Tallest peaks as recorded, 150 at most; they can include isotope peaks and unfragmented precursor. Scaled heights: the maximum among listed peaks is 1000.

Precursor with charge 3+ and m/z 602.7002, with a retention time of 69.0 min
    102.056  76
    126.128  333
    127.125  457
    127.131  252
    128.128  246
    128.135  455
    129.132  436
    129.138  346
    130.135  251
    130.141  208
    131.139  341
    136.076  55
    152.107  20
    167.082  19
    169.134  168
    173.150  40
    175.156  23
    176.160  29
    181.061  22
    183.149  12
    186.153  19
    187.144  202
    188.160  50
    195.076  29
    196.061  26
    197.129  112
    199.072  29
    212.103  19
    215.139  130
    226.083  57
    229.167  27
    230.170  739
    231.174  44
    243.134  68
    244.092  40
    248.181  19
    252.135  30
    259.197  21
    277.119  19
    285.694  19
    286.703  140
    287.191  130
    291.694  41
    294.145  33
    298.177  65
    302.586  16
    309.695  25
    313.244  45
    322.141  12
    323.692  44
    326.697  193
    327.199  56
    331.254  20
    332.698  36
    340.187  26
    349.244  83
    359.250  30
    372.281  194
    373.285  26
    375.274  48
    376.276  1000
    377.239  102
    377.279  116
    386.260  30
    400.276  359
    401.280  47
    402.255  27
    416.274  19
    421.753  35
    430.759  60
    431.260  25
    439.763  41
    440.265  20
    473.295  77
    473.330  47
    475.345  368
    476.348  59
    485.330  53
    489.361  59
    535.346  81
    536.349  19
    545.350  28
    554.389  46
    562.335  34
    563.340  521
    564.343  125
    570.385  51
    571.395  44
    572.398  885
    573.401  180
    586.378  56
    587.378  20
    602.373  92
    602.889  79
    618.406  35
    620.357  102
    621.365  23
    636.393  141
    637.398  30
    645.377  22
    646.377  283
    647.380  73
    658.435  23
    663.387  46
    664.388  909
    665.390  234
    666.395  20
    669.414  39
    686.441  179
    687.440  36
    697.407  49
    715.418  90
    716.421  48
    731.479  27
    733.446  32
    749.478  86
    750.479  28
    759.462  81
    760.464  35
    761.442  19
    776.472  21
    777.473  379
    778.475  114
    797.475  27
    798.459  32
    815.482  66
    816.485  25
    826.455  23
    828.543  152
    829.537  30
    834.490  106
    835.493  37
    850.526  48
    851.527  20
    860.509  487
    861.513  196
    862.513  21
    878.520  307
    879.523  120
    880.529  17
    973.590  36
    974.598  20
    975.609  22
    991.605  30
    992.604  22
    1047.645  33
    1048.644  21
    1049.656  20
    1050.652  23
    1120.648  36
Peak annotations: y1 +K[+229.1629] (376.276); y2 +V (475.345); y3 +P (572.398); y3²⁺ (286.703); y4 +N (686.441); y5 +E (815.482); b1 +[+229.1629]-G (287.191); b2 +I (400.276); b3 +Y (563.340); b4 +T (664.388); b5 +L (777.473); b6 +T (878.520); b7 +L (991.605); b8 +E (1120.648); y1-NH3 (359.250); y3-H2O (554.389); y4-NH3 (669.414); y5-H2O (797.475); y5-NH3 (798.459); b4-H2O (646.377); b5-H2O (759.462); b6-H2O (860.509); b7-H2O (973.590); a1 (259.197); a2 (372.281); a3 (535.346); a4 (636.393); a5 (749.478); a6 (850.526); int PV-CO (169.134); int TL-CO (187.144); int PV (197.129); int NP (212.103); int TL (215.139); int EN-H2O (226.083); int LE (243.134); int EN (244.092); imm(E) (102.056); imm(Y) (136.076); whole tag (230.170); reporter ion (126.128); reporter ion (127.125); reporter ion (127.131); reporter ion (128.128); reporter ion (128.135); reporter ion (129.132); reporter ion (129.138); reporter ion (130.135); reporter ion (130.141); reporter ion (131.139); whole tag iso1 (231.174); a2 iso1 (373.285); y1 iso1 (377.279); b2 iso1 (401.280); y2 iso1 (476.348); a3 iso1 (536.349); b3 iso1 (564.343); y3 iso1 (573.401); a4 iso1 (637.398); b4-H2O iso1 (647.380); b4 iso1 (665.390); b4 iso2 (666.395); y4 iso1 (687.440); a5 iso1 (750.479); b5-H2O iso1 (760.464); b5 iso1 (778.475); y5 iso1 (816.485); a6 iso1 (851.527); b6-H2O iso1 (861.513); b6-H2O iso2 (862.513); b6 iso1 (879.523); b6 iso2 (880.529); b7-H2O iso1 (974.598); b7-H2O iso2 (975.609); b7 iso1 (992.604)
Shortlist:
* [+229.1629]-GIYTLTLENPVK[+229.1629]: 99%
Mods: a TMT 6/10/11-plex tag on the N-terminus and a TMT 6/10/11-plex tag on K12
Theoretical neutral mass: 1805.0704 Da
Precursor error: +4.6 ppm
Explained intensity: 81%
Cleavages seen: 11 of 11
Precursor neutral mass: 1805.079 Da

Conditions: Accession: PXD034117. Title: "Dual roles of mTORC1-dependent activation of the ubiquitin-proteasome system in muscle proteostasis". The sample material stems from Mus musculus. Sample details: material: skeletal muscle. The protease used was trypsin. Mass spectrometer: Q Exactive HF.